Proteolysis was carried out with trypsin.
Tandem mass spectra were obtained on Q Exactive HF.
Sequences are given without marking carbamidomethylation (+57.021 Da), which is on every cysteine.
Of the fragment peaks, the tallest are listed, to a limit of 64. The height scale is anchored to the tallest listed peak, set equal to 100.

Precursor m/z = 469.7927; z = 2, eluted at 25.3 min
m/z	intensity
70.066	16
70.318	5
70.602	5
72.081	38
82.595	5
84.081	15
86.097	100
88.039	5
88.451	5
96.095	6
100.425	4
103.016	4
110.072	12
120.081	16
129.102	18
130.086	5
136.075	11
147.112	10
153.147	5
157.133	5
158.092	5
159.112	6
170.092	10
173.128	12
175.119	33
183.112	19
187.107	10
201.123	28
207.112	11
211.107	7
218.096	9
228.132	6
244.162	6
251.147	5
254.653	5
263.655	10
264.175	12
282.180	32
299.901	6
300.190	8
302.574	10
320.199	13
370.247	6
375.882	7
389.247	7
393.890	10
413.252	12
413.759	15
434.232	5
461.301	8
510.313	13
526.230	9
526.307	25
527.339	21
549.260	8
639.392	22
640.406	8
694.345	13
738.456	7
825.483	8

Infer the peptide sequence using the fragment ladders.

Since the precursor at m/z 469.7927 has charge 2+, its neutral mass is 937.571 Da.

y ladder, starting at 19.018 for water plus a proton, read from the C-terminus:
y1 175.119: +156.101 = R
y3 389.247: +214.128 = a gap that fits L/I + T (order open)
y4 526.307: +137.060 = H
y5 639.392: +113.085 = L/I
y6 738.456: +99.064 = V
y7 825.483: +87.027 = S
From the final y ion to the whole peptide (MH+): 113.10 = L/I

Starting from a proton (1.007), the b series reads from the N-terminus:
b2 201.123: +200.116 = a gap that fits L/I + S, or T + V (order open)
b3 300.190: +99.067 = V

These singly charged ions give only part of the sequence: LSVLH<gap 214.128>R. Each L may be isoleucine.

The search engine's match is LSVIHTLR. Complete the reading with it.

214.128: TL, 214.132 by calculation
The peptide's calculated mass is 937.571 Da.

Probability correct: 99%
Assignments:
- 72.081: imm(V)
- 86.097: imm(L/I)
- 110.072: imm(H)
- 158.092: y(1)-NH3
- 159.112: internal-SV-CO
- 173.128: a(2)
- 175.119: y(1)
- 183.112: b(2)-H2O
- 187.107: internal-SV
- 201.123: b(2)
- 251.147: internal-IH
- 254.653: y(4)-H2O 2+
- 263.655: y(4) 2+
- 282.180: b(3)-H2O
- 300.190: b(3)
- 320.199: y(5) 2+
- 389.247: y(3)
- 413.252: y(7) 2+
- 526.307: y(4)
- 639.392: y(5)
- 738.456: y(6)
- 825.483: y(7)